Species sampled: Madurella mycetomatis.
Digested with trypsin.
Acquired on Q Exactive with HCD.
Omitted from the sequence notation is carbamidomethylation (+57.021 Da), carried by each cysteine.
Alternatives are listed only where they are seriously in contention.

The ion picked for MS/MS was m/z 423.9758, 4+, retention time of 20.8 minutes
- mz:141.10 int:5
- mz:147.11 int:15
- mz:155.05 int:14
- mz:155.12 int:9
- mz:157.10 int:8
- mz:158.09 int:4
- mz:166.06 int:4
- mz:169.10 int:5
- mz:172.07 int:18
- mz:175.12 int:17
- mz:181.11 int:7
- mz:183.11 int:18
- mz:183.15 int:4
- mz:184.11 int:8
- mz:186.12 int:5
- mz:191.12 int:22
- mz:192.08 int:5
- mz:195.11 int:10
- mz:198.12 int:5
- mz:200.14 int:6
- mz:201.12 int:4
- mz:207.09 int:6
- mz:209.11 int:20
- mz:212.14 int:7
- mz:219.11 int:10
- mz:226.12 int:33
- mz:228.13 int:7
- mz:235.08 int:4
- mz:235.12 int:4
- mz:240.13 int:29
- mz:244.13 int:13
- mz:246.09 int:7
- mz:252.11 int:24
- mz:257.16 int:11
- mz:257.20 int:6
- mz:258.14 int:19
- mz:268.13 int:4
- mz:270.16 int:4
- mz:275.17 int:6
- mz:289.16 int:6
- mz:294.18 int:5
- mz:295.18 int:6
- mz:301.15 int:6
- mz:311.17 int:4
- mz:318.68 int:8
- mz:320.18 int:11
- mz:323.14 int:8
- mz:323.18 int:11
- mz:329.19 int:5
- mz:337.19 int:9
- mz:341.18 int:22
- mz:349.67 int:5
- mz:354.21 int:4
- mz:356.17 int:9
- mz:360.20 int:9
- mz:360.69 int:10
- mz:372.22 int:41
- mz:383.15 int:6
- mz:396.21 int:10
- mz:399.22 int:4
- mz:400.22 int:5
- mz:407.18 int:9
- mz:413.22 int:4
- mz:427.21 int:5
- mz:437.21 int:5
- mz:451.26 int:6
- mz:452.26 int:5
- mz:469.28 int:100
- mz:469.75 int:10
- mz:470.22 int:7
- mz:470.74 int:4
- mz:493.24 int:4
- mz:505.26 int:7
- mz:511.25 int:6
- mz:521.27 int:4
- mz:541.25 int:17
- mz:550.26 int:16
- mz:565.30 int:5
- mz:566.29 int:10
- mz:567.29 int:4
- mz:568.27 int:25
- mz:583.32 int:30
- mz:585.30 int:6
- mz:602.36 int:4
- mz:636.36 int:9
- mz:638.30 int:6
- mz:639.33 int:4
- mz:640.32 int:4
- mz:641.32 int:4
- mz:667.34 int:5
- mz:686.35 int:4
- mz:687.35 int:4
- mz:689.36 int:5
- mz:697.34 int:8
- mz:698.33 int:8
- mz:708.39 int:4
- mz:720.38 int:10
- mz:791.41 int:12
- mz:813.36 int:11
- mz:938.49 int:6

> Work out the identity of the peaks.
147.11 y1
155.05 b2-NH3
172.07 b2
228.13 internal GVA
257.16 a3
258.14 y2-NH3
268.13 b3-NH3
275.17 y2
301.15 internal DKG
323.14 internal AHN
354.21 y3-H2O
356.17 internal FAH
360.69 y6++
372.22 y3
383.15 b4-NH3
396.21 y7++
400.22 internal DKGV
427.21 internal AFAH
451.26 y4-H2O
469.28 y4
469.75 y8++
470.22 internal FAHN
505.26 y9++
511.25 b5-NH3
566.29 y5-NH3
567.29 b6-H2O
568.27 b6-NH3
583.32 y5
585.30 b6
667.34 b7-NH3
720.38 y6
791.41 y7
938.49 y8

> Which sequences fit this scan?
GNIDKGVAFAHNPPQK
Chance of being right: 0.99

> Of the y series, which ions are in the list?
y1, y2, y3, y4, y5, y6, y7, y8 and y9.

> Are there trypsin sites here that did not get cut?
1 altogether: after K5.

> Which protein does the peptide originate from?
Malate dehydrogenase (MMYC01_208762, A0A175VPT8), residues 315 to 330.